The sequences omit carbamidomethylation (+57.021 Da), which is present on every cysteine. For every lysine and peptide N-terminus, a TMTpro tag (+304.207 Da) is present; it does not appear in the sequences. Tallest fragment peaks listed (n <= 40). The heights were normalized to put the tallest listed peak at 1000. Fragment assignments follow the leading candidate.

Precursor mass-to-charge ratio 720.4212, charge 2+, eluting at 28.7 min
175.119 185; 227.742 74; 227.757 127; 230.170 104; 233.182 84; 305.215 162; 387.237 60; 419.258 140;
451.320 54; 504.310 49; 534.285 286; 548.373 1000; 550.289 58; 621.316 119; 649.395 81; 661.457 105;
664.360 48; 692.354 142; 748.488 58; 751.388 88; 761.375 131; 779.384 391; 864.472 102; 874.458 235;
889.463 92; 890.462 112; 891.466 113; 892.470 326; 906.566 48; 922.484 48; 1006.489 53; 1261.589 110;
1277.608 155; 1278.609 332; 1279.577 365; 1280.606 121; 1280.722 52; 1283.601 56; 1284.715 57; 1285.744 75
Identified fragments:
  451.32 y1 +K
  548.37 y2 +P
  661.46 y3 +L
  748.49 y4 +S
  906.57 y6 +SA
  419.26 b1 +N
  534.29 b2 +D
  621.32 b3 +S
  692.35 b4 +A
  779.38 b5 +S
  892.47 b6 +L
  761.38 b5-H2O
  874.46 b6-H2O
  664.36 a4
  751.39 a5
  864.47 a6
  305.22 tag ion
Matches: {"NDSASLPK": "confident, 99%"}
PTMs: only the fixed ones | Bond coverage: 7 of 7 | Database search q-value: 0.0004 | Protein match: UPF0688 protein C1orf174 (C1orf174, Q8IYL3) | Location: 78-85 | Order taken from the database: none

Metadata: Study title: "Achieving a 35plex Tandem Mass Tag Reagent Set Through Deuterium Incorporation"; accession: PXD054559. The biological material was derived from Homo sapiens. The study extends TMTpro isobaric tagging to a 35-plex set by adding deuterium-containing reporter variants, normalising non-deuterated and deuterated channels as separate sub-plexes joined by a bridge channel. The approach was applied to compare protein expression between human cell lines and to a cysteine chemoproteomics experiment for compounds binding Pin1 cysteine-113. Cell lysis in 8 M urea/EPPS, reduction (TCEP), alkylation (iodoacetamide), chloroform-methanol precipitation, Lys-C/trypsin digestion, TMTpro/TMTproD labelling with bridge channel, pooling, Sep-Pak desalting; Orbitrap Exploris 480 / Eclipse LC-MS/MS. Recorded for this sample: material: cells. The protease here was trypsin. Fragmentation mode: HCD.